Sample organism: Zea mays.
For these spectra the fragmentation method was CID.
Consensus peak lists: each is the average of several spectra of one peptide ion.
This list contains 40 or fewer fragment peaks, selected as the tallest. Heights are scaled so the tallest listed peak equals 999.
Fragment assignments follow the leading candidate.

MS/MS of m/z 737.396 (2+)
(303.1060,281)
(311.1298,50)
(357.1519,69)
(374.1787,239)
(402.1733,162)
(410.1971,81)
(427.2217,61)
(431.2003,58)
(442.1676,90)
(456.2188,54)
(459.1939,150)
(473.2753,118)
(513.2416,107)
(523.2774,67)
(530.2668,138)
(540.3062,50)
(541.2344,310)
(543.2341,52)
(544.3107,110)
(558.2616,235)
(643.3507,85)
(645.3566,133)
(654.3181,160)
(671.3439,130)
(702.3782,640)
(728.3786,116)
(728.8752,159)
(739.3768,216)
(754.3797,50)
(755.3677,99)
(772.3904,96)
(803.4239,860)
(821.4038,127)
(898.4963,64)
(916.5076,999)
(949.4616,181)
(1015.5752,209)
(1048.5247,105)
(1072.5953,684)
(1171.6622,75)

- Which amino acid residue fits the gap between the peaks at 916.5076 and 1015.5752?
  Delta = 99.0676; match: valine (V) (residue mass 99.0684).

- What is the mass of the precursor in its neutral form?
  The value is 1472.777 Da, the product of (m/z − 1.00728) and 2.

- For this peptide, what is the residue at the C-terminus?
  Arginine [R].

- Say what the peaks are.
  y4 at 473.2753, y5 +A at 544.3107, y6 +T at 645.3566, y7 +G at 702.3782, y8 +T at 803.4239, y9 +L at 916.5076, y10 +V at 1015.5752, y11 +G at 1072.5953, y12 +V at 1171.6622, y13^2 +N at 643.3507, b3 +MGN at 303.1060, b4 +V at 402.1733, b5 +G at 459.1939, b6 +V at 558.2616, b7 +L at 671.3439, b8 +T at 772.3904, y9-18 at 898.4963, b5-17 at 442.1676, b6-17 at 541.2344, b7-17 at 654.3181, b8-18 at 754.3797, b8-17 at 755.3677, a4 at 374.1787, a5 at 431.2003, a6 at 530.2668, precursor-18^2 at 728.3786, precursor-17^2 at 728.8752

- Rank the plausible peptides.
  MGNVGVLTGTAGQIR
Estimated probability: 0.99

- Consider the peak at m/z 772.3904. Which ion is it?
  The ion b8 accounts for m/z 772.3904: the first 8 residues (MGNVGVLT), charge 1+.